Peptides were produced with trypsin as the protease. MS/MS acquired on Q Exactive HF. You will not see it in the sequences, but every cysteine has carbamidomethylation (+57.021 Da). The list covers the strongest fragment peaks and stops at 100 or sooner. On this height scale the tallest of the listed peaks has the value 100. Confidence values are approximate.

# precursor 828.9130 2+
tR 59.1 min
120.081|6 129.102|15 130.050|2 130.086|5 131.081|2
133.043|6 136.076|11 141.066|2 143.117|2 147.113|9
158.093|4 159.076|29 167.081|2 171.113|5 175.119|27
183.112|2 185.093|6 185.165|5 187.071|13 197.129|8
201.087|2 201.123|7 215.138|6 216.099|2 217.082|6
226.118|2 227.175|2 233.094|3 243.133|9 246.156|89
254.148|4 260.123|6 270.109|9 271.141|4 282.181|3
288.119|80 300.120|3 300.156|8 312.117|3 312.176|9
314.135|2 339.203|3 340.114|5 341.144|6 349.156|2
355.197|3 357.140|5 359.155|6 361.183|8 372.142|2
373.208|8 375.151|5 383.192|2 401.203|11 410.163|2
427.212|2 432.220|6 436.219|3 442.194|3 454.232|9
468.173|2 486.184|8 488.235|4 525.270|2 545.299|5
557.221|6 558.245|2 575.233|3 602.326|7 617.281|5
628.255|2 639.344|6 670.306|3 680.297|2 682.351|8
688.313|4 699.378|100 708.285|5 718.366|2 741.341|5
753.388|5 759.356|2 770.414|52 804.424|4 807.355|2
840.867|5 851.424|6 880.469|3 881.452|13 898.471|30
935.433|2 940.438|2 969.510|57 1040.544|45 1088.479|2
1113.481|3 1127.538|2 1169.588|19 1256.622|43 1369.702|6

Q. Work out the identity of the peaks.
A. a2 131.081 | b2-H2O 141.066 | internal-GL-CO 143.117 | y1-NH3 158.093 | b2 159.076 | internal-GL 171.113 | y1 175.119 | internal-IS-H2O 183.112 | internal-GE 187.071 | internal-EA 201.087 | internal-IS 201.123 | internal-EI-CO 215.138 | internal-SE 217.082 | internal-APG 226.118 | internal-EI 243.133 | y2 246.156 | a3 260.123 | b3-H2O 270.109 | internal-AAQ 271.141 | b3 288.119 | internal-GEI 300.156 | internal-APGL 339.203 | internal-SEAA 359.155 | y3 361.183 | a4 373.208 | b4-H2O 383.192 | b4 401.203 | y4 432.220 | internal-PGLAD 454.232 | b5 488.235 | y5 545.299 | y6 602.326 | b6 617.281 | b7-H2O 670.306 | y7-NH3 682.351 | b7 688.313 | y7 699.378 | b8-H2O 741.341 | y8-NH3 753.388 | b8 759.356 | y8 770.414 | y9-H2O 880.469 | y9-NH3 881.452 | y9 898.471 | b10-H2O 940.438 | y10 969.510 | y11 1040.544 | y12 1169.588 | y13 1256.622 | y14 1369.702

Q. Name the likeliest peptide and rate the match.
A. TGEISEAAQAPGLADAR
Chance of being right: 0.99
Not ruled out: none